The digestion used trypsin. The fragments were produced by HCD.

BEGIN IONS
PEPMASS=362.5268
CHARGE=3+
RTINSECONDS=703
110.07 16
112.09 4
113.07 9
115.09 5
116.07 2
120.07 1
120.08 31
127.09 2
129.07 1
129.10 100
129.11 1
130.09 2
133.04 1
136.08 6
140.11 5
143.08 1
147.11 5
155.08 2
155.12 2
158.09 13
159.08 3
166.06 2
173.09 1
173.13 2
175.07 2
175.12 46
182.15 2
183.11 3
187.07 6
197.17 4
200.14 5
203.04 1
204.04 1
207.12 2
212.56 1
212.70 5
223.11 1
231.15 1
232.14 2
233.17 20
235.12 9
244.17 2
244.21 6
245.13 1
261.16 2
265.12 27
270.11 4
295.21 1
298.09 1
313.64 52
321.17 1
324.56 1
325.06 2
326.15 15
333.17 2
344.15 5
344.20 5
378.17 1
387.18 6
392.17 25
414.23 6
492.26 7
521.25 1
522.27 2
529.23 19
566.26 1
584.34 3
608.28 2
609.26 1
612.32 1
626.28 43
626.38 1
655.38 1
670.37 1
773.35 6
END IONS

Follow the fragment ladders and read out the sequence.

In neutral form, the 3+ precursor at m/z 362.5268 has a mass of 1084.559 Da.

y series from the C-terminal end, starting value H2O + H+ (19.018):
y1 175.12: +156.10 = R
y2 232.14: +57.02 = G
y3 392.17: +160.03 = C(+57.02)
y4 529.23: +137.06 = H
y5 626.28: +97.05 = P
y6 773.35: +147.07 = F
What is left from the last y ion to MH+: 312.22 = possibly R + R

Reading, N- to C-terminus: [312.22 Da]FPHC[+57.0215]GR (unresolved stretches are given as masses).

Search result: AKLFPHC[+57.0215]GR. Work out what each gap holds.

AKL accounts for the 312.22 gap (calc. 312.216).
Whole peptide: calculated 1084.560 Da, measured 1084.559.

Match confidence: 0.98
Interpreted peaks: 110.07 [immonium H], 112.09 [immonium R-NH3], 120.08 [immonium F], 129.11 [immonium R], 133.04 [immonium C(cam)], 158.09 [y1-NH3], 175.12 [y1], 183.11 [b2-NH3], 200.14 [b2], 207.12 [internal PH-CO], 232.14 [y2], 235.12 [internal PH], 245.13 [internal FP], 265.12 [y4^2], 295.21 [b3-H2O], 313.64 [y5^2], 387.18 [y6^2], 392.17 [y3], 529.23 [y4], 609.26 [y5-NH3], 626.28 [y5], 773.35 [y6]